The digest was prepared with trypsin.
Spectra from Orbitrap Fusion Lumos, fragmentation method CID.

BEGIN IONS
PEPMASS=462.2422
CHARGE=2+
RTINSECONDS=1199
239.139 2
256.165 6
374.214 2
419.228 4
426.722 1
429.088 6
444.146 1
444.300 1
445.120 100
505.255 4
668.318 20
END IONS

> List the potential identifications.
1. AK[Propionyl]YMQAR [0.90]

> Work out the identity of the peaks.
239.139 (b2-NH3+); 256.165 (b2+); 374.214 (y3+); 419.228 (b3+); 426.722 (y6++); 505.255 (y4+); 668.318 (y5+)